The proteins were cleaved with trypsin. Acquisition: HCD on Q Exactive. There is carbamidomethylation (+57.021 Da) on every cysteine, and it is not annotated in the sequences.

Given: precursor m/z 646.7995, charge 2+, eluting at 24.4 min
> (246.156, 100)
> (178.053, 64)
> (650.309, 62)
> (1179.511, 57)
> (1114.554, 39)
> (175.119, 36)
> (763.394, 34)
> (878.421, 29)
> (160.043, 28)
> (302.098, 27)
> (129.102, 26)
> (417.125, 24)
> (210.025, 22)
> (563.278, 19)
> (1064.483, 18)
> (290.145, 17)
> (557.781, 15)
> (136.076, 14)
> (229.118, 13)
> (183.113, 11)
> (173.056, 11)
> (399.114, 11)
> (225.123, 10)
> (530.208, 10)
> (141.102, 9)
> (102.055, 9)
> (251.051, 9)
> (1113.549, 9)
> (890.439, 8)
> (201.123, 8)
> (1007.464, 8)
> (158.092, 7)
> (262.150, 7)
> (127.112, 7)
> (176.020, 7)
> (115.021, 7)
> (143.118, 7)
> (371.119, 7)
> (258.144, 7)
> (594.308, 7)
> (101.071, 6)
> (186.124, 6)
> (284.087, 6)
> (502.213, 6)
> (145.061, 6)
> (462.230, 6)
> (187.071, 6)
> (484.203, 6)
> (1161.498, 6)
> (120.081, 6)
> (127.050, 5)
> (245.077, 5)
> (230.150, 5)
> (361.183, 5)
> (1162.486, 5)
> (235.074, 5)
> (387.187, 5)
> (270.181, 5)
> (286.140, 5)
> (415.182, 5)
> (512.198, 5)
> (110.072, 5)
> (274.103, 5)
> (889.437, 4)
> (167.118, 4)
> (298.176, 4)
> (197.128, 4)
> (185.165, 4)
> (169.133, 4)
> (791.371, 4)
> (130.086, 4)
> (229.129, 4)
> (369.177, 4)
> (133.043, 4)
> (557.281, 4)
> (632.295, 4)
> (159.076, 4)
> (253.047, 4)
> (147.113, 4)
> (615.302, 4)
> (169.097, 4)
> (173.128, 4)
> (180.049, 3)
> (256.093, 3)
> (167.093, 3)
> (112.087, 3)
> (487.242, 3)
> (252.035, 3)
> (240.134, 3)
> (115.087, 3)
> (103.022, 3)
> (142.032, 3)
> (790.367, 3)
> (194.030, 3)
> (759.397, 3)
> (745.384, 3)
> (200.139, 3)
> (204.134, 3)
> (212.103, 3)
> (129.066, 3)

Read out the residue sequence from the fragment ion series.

Neutral mass 1291.584 Da (precursor m/z 646.7995, 2+).

With water plus a proton (19.018) as the starting point, the y ladder from the C-terminus reads:
y1 175.119: +156.101 = R
y2 246.156: +71.037 = A
y3 361.183: +115.027 = D
y4 462.230: +101.047 = T
y5 563.278: +101.048 = T
y6 650.309: +87.031 = S
y7 763.394: +113.085 = L/I
y8 878.421: +115.027 = D
y9 1007.464: +129.043 = E
y10 1064.483: +57.019 = G
y11 1179.511: +115.028 = possibly D
The whole peptide (MH+) lies 113.08 above the last y ion, matching L/I

With a proton (1.007) as the starting point, the b ladder from the N-terminus reads:
b2 229.118: +228.111 = maybe D + L/I, or E + V, or M + P; order not shown
b3 286.140: +57.022 = G
b4 415.182: +129.042 = E
b5 530.208: +115.026 = D

The steps fix L[gap 115.028]GEDLSTTDAR, where a mass stands for residues that they leave open. L stands for leucine or isoleucine, which have the same mass.

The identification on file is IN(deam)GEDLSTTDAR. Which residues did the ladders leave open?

115.028 Da is N(deam), whose residues add up to 115.027.
The peptide's calculated mass is 1291.589 Da.

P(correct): 0.99
Fragment assignments:
- 102.055: Imm-E
- 112.087: Imm-R-NH3
- 145.061: int(N(deam)G-CO)
- 158.092: y(1)-NH3
- 159.076: int(GE-CO)
- 173.056: int(N(deam)G)
- 175.119: y(1)
- 187.071: int(GE)
- 201.123: a(2)
- 229.118: b(2)
- 229.129: y(2)-NH3
- 245.077: int(ED)
- 246.156: y(2)
- 258.144: a(3)
- 284.087: int(N(deam)GE-H2O)
- 286.140: b(3)
- 302.098: int(N(deam)GE)
- 361.183: y(3)
- 387.187: a(4)
- 415.182: b(4)
- 417.125: int(N(deam)GED)
- 462.230: y(4)
- 502.213: a(5)
- 512.198: b(5)-H2O
- 530.208: b(5)
- 563.278: y(5)
- 632.295: y(6)-H2O
- 650.309: y(6)
- 745.384: y(7)-H2O
- 763.394: y(7)
- 878.421: y(8)
- 1007.464: y(9)
- 1064.483: y(10)
- 1161.498: y(11)-H2O
- 1162.486: y(11)-NH3
- 1179.511: y(11)